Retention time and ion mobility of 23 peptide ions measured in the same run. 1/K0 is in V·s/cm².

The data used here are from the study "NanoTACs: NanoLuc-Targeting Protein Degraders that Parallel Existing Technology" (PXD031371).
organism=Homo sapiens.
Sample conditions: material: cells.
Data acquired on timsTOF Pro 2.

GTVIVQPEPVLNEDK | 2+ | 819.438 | 69.8 min | 1.021
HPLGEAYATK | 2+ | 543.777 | 33.0 min | 0.842
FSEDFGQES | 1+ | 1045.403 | 61.0 min | 1.411
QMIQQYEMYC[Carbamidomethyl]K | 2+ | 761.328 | 63.0 min | 0.991
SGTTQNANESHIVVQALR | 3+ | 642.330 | 54.2 min | 0.847
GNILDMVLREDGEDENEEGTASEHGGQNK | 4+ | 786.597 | 88.1 min | 0.967
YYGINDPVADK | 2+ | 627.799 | 63.4 min | 0.926
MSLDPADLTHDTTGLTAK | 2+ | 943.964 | 84.4 min | 1.113
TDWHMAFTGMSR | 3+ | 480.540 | 74.8 min | 0.741
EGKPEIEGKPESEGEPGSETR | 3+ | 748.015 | 37.9 min | 0.885
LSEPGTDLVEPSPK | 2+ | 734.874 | 62.7 min | 0.974
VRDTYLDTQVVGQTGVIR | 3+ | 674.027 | 74.2 min | 0.850
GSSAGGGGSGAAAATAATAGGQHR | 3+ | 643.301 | 34.1 min | 0.929
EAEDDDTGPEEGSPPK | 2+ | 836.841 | 37.8 min | 0.976
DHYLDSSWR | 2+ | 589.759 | 52.9 min | 0.892
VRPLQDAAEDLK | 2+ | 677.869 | 53.3 min | 0.962
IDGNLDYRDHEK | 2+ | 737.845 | 37.4 min | 0.975
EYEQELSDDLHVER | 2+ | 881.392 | 67.1 min | 1.068
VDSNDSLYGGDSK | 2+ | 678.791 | 40.2 min | 0.916
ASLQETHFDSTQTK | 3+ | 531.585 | 40.8 min | 0.765
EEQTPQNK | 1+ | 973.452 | 11.0 min | 1.356
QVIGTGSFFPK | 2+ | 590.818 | 76.6 min | 0.903
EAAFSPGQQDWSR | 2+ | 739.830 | 60.6 min | 0.955